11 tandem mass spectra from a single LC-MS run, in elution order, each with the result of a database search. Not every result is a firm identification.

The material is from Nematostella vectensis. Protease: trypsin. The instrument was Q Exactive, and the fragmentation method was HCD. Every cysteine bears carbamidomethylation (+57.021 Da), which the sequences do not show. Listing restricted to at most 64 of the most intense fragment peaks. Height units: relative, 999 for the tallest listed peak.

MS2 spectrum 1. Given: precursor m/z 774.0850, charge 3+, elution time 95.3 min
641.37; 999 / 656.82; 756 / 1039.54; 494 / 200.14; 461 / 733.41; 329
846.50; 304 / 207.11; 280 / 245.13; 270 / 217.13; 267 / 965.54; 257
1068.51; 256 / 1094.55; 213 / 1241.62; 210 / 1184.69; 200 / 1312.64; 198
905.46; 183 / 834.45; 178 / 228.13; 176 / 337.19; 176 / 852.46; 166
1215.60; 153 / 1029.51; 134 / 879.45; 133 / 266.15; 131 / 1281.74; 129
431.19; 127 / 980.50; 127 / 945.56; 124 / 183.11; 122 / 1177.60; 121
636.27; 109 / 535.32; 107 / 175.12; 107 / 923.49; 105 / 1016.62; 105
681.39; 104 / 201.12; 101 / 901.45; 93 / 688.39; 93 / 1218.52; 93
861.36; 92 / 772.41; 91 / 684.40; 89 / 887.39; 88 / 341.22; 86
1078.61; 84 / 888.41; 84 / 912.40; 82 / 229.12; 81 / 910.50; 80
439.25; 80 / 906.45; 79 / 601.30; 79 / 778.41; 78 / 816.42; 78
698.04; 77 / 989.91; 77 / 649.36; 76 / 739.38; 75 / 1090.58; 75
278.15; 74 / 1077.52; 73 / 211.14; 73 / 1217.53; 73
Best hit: NLHSISSLLLFNTTENPYKK picked at isotope +1
Probability correct: 99%
Intensity explained: 23%
Taxon: Nematostella vectensis
Order taken from the database: N1-L2, H3-S6, P17-K20
Interpreted peaks:
- a2, 200.14
- b9, 965.54
- y9, 1094.55
- y10, 1241.62
- y14++, 834.45
- b2, 228.13
- b8, 852.46
- y7, 879.45
- y8, 980.50
- y4, 535.32
- y6, 778.41
- y18+++, 698.04
- y5, 649.36
- b7, 739.38
- y9-NH3, 1077.52

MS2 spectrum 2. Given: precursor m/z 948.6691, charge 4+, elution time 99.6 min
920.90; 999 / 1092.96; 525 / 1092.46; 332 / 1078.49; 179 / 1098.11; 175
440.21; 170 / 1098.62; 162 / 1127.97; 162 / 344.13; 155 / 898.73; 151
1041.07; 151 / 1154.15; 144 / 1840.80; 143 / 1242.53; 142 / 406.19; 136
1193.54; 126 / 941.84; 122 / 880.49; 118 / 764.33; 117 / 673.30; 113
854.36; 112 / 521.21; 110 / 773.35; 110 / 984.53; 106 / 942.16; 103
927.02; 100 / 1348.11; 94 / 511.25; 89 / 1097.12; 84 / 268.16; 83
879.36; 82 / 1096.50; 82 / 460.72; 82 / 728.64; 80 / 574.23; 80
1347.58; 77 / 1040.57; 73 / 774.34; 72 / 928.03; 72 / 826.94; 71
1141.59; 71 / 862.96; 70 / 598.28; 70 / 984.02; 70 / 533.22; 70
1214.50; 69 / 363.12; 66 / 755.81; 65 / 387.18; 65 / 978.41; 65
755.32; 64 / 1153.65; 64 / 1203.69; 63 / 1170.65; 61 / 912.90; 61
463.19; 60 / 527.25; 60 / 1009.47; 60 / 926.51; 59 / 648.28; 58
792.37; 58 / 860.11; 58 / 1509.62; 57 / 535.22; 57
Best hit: QNGYQVTFASPLGGDAPMDPGSYQDWKDKDDACR picked at isotope +2
Probability correct: 90%
Intensity explained: 56%
Taxon: Nematostella vectensis
Order taken from the database: Q1-Y4, Q5-A9, P11-D15, P17-M18, P20-K27, K29-D30, A32-R34
Interpreted peaks:
- y15++, 920.90
- y18++ M+1, 1092.96
- y18++, 1092.46
- b10-H2O, 1078.49
- internal-PLGGD, 440.21
- y19++, 1127.97
- internal-PMD, 344.13
- y24+++, 898.73
- y15, 1840.80
- y3, 406.19
- y6, 764.33
- b6-NH3, 673.30
- y4, 521.21
- b7-H2O, 773.35
- internal-PLGGDA, 511.25
- internal-PLG, 268.16
- y7, 879.36
- b10, 1096.50
- y18+++, 728.64
- b5-NH3, 574.23
- y24++, 1347.58
- b7-NH3, 774.34
- y16++, 978.41
- b4, 463.19
- b9, 1009.47

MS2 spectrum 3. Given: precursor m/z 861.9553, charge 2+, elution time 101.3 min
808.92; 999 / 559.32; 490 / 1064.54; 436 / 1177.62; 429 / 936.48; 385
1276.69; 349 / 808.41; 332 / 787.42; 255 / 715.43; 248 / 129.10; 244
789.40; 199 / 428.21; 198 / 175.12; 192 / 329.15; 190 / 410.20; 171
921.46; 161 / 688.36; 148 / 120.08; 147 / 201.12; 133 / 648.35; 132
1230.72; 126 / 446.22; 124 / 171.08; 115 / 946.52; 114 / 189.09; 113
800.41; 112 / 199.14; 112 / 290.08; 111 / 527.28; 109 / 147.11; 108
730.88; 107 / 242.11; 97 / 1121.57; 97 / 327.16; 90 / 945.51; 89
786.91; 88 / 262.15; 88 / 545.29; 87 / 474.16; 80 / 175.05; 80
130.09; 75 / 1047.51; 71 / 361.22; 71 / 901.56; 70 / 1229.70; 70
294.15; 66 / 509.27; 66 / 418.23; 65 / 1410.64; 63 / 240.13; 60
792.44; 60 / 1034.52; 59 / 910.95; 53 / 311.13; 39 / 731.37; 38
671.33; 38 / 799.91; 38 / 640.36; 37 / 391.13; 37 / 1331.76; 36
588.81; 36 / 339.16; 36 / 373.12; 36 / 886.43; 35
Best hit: TSASVVLQFTEPSLSR picked at isotope +1
Probability correct: 99%
Intensity explained: 48%
Taxon: Nematostella vectensis
Order taken from the database: T1-S2, A3-V5, P12-L14
Interpreted peaks:
- y5, 559.32
- y9, 1064.54
- y10, 1177.62
- y8, 936.48
- y11, 1276.69
- y7, 789.40
- b5-H2O, 428.21
- y1, 175.12
- b4-H2O, 329.15
- y6, 688.36
- imm F, 120.08
- internal-SL, 201.12
- b5, 446.22
- b2-H2O, 171.08
- b2, 189.09
- internal-VV, 199.14
- b6-H2O, 527.28
- b3-H2O, 242.11
- y2, 262.15
- b6, 545.29
- y9-NH3, 1047.51
- a5, 418.23
- y6-NH3, 671.33
- b7-H2O, 640.36

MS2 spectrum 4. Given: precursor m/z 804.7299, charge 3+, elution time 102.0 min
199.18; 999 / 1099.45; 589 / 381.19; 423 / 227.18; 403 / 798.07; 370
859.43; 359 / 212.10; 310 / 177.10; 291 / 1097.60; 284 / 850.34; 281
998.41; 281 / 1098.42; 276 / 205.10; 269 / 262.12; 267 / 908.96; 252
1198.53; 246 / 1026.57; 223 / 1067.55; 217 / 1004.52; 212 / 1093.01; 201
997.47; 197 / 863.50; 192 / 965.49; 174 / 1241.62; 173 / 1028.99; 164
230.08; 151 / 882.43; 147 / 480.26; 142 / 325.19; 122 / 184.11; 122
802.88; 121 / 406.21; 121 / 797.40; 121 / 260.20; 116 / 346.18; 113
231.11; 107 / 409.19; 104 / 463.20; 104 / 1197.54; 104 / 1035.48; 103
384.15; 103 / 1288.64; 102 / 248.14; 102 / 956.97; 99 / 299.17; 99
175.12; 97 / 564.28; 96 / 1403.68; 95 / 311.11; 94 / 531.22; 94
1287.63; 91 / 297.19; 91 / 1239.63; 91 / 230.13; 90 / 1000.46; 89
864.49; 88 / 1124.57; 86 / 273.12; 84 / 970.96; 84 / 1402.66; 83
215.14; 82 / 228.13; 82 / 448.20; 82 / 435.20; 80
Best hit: LLEGSQFYAYGGKPFCVLHGAP picked at isotope +1
Probability correct: 35%
Next best: LLEGSQ(+0.98)FYAYGGKPFCVLHGAP (20%); another sequence or form (45%)
The extra dalton could be deamidation or an isotope peak.
Interpreted peaks, taking the likeliest candidate:
- a2, 199.18
- y4, 381.19
- b2, 227.18
- y20++, 1093.01
- y12, 1239.63

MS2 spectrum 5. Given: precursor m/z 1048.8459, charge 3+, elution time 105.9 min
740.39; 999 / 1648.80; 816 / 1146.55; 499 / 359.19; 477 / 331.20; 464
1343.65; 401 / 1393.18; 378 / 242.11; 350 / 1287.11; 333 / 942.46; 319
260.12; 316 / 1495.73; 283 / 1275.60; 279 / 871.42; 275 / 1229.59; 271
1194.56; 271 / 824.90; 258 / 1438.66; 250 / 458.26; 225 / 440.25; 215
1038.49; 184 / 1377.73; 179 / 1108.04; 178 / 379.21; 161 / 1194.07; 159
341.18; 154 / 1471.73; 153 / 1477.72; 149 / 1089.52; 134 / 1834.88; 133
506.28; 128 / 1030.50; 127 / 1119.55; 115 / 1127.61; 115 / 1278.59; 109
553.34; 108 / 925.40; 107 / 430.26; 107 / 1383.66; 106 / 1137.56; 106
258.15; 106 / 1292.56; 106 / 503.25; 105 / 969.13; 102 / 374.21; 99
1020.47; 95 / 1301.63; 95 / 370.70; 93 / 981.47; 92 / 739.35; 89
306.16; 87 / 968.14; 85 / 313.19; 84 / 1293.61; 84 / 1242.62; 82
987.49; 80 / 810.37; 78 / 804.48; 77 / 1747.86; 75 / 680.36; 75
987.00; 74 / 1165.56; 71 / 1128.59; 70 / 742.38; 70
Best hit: TTGVVLDAGDGVSHSVPIYEGFAMPHSIMR picked at isotope +1
Probability correct: 99%
Intensity explained: 78%
Taxon: Nematostella vectensis
Order taken from the database: T1-G3, G11-H14, P17-I18, P25-H26, S27-I28, M29-R30
Interpreted peaks:
- y6, 740.39
- y14, 1648.80
- y10, 1146.55
- b4, 359.19
- a4, 331.20
- y25++, 1343.65
- y26++, 1393.18
- b3-H2O, 242.11
- y24++, 1287.11
- y8, 942.46
- b3, 260.12
- b16, 1495.73
- y11, 1275.60
- y7, 871.42
- y23++, 1229.59
- y22++ M+1, 1194.56
- y14++, 824.90
- y12, 1438.66
- b5, 458.26
- b5-H2O, 440.25
- y20++, 1108.04
- y22++, 1194.07
- b4-H2O, 341.18
- b16-H2O, 1477.72
- y9, 1089.52
- y16, 1834.88
- y4, 506.28
- y24-NH3++, 1278.59
- b6-H2O, 553.34
- a5, 430.26
- internal-TGV, 258.15
- internal-PIYE, 503.25
- internal-PIY, 374.21
- y6++, 370.70
- y2, 306.16
- y15, 1747.86
- y21++, 1165.56

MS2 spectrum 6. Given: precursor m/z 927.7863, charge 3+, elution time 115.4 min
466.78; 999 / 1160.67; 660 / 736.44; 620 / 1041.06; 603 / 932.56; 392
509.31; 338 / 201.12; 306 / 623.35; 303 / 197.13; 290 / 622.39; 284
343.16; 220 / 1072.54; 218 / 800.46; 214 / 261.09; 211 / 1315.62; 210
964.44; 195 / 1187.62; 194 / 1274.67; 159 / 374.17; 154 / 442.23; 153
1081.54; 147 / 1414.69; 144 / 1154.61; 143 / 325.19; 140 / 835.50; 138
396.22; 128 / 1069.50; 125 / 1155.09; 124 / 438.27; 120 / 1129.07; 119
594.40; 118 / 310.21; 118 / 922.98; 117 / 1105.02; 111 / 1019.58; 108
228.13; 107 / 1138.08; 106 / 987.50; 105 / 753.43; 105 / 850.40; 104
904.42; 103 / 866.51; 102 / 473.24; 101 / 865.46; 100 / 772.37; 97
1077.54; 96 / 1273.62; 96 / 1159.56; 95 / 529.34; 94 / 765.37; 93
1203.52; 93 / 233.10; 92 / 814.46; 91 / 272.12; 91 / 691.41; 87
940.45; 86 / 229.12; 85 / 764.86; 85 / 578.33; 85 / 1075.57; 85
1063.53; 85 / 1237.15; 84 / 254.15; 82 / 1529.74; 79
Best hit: EMIVVATSAANNCMYCVISHGALLR picked at isotope +1
Probability correct: 90%
Intensity explained: 12%
Taxon: Nematostella vectensis
Order taken from the database: E1-M2, T7-A10, N11-V17, S19-H20, G21-R25
Interpreted peaks:
- b2, 261.09
- b3, 374.17
- y6-NH3++, 325.19
- y19++, 1069.50
- y20++, 1105.02
- y7, 753.43
- y15++, 904.42
- y8, 866.51
- b4, 473.24
- y5, 529.34
- a2, 233.10

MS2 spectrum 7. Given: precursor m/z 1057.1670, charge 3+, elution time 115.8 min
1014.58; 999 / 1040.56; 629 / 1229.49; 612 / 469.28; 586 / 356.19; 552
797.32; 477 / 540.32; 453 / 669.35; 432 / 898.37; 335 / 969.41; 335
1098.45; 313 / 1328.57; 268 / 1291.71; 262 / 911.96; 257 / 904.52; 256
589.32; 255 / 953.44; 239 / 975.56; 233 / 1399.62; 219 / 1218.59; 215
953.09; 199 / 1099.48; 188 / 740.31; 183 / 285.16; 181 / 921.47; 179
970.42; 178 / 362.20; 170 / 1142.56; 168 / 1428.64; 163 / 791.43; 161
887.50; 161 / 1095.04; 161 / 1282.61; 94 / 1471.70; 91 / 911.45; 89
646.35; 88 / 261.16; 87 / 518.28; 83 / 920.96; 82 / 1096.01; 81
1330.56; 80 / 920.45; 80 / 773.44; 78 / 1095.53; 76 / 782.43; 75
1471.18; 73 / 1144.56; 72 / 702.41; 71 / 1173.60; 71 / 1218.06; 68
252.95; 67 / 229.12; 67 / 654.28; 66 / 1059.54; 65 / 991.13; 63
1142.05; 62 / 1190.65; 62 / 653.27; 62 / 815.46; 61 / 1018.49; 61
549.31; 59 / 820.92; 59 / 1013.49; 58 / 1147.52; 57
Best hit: QIHGLELIASENFTSQAVMEATGSCMTNK picked at isotope +2
Probability correct: 95%
Intensity explained: 37%
Taxon: Nematostella vectensis
Order taken from the database: Q1-L5, E6-L7, S10-S15, C25-M26, N28-K29
Interpreted peaks:
- y11, 1229.49
- y7, 797.32
- y8, 898.37
- y9, 969.41
- y10, 1098.45
- y12, 1328.57
- b17-NH3++, 911.96
- b8, 904.52
- b9, 975.56
- y13, 1399.62
- y6, 740.31
- y3, 362.20
- b7, 791.43
- b8-NH3, 887.50
- b17-H2O++, 911.45
- y2, 261.16
- b17++, 920.45
- b7-H2O, 773.44
- y5 M+1, 654.28
- y5, 653.27
- b5, 549.31
- b15++, 820.92

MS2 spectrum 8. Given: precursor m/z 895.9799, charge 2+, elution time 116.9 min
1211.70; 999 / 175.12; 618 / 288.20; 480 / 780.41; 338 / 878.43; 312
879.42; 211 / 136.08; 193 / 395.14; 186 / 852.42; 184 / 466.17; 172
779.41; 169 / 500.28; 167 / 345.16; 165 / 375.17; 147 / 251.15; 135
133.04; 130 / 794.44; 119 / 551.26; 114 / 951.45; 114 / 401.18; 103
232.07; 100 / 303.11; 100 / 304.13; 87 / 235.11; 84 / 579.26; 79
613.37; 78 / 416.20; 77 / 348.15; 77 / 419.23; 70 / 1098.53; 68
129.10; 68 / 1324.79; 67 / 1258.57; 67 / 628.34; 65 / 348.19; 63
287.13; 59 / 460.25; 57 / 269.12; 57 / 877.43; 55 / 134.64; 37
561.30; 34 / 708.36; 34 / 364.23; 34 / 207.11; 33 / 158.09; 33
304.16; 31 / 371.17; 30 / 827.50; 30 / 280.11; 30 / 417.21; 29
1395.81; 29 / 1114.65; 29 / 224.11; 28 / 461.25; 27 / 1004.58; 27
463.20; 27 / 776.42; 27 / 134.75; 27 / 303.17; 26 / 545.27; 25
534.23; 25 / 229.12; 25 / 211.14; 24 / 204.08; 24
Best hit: YACALPSSLTIIPDIR picked at isotope +1
Probability correct: 99%
Intensity explained: 56%
Taxon: Nematostella vectensis
Order taken from the database: Y1-A2, S7-L9, T10-I11, P13-D14
Interpreted peaks:
- y11, 1211.70
- y1, 175.12
- y2, 288.20
- imm Y, 136.08
- b3, 395.14
- b4, 466.17
- y4, 500.28
- internal-CAL, 345.16
- imm C(cam), 133.04
- a5, 551.26
- internal-AC, 232.07
- internal-ACA, 303.11
- b2, 235.11
- b5, 579.26
- y5, 613.37
- internal-ACAL, 416.20
- y12, 1324.79
- a2, 207.11
- y1-NH3, 158.09
- y7, 827.50
- y13, 1395.81
- y10, 1114.65
- internal-DI, 229.12
- internal-LP, 211.14
- internal-AC-CO, 204.08

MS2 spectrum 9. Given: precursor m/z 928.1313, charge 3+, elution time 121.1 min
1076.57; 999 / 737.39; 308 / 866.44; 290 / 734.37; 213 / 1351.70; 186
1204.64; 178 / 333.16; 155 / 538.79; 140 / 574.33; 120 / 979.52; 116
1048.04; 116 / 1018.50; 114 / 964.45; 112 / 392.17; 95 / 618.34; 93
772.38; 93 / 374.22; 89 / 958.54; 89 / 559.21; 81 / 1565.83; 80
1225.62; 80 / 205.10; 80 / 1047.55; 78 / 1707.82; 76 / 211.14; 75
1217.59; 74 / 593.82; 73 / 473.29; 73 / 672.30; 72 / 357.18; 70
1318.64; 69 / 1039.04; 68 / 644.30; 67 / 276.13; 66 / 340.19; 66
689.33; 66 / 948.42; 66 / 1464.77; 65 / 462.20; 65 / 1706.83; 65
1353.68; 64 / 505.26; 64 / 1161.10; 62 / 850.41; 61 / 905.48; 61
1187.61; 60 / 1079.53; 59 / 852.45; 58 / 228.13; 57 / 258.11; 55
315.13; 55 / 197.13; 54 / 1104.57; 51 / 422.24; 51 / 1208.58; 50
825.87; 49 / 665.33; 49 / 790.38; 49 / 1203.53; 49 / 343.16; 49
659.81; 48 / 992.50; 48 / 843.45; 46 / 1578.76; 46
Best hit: unassigned

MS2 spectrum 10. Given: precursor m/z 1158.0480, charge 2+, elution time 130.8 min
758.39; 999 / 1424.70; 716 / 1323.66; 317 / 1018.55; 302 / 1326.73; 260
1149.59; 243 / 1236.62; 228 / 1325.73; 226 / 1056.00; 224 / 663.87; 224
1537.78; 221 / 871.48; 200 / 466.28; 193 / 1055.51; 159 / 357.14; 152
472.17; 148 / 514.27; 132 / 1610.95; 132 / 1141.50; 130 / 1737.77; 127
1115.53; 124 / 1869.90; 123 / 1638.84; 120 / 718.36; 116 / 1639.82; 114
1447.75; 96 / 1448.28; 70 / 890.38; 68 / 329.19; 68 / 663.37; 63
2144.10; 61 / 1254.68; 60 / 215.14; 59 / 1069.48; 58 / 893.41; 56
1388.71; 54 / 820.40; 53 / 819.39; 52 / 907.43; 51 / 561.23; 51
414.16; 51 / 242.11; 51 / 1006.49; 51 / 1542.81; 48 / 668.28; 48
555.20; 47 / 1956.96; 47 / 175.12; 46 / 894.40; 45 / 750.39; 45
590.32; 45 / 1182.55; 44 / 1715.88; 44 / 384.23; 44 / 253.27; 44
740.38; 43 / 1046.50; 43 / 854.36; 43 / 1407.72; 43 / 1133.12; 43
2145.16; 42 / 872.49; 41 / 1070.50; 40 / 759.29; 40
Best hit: FGPGSDDTITSSMFLPFANGPR picked at isotope +1
Probability correct: 99%
Intensity explained: 58%
Order taken from the database: F1-G2, P3-D6, P16-F17, A18-N19, G20-P21
Interpreted peaks:
- y7, 758.39
- y13, 1424.70
- y12, 1323.66
- y9, 1018.55
- y10, 1149.59
- y11, 1236.62
- y20++ M+1, 1056.00
- y14, 1537.78
- y8, 871.48
- y20++, 1055.51
- internal-PGSD, 357.14
- internal-PGSDD, 472.17
- y5, 514.27
- y15, 1638.84
- b9, 890.38
- y3, 329.19
- internal-TI, 215.14
- b6, 561.23
- internal-PGS, 242.11
- y1, 175.12
- y20-H2O++, 1046.50
- b8-H2O, 759.29

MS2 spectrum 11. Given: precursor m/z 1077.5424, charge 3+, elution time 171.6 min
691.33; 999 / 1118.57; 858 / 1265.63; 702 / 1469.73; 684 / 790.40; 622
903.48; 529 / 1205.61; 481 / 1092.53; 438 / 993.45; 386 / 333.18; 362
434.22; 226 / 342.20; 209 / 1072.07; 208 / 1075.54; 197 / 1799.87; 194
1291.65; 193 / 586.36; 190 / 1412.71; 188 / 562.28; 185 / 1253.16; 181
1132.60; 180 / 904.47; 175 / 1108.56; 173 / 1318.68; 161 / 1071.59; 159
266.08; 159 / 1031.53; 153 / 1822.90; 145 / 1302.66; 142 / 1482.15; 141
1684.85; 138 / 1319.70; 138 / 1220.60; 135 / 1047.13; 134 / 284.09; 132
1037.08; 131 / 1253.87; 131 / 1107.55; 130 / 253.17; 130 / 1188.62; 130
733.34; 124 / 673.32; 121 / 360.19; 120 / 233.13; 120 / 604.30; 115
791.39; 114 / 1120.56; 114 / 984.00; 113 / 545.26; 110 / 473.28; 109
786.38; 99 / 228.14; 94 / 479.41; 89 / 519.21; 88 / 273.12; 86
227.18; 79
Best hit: LVEFDEPYVLLLN(+0.98)SQGFFSQLVEQTGEK
Probability correct: 75%
Next best: LVEFDEPYVLLLNSQ(+0.98)GFFSQLVEQTGEK (10%); LVEFDEPYVLLLNSQGFFSQLVEQTGEK picked at isotope +1 (5%)
The extra dalton could be deamidation or an isotope peak.
Interpreted peaks, taking the likeliest candidate:
- y6, 691.33
- y10, 1118.57
- y11, 1265.63
- y13, 1469.73
- y7, 790.40
- y8, 903.48
- b10, 1205.61
- b9, 1092.53
- b8, 993.45
- y3, 333.18
- y4, 434.22
- b3, 342.20
- y16, 1799.87
- internal-PYVLL, 586.36
- y12, 1412.71
- y5, 562.28
- b11, 1318.68
- y9, 1031.53
- y15, 1684.85
- b6, 733.34
- y6-H2O, 673.32
- internal-PYV, 360.19
- b5, 604.30
- y5-NH3, 545.26
- internal-PYVL, 473.28
- internal-SQG, 273.12
- internal-LL, 227.18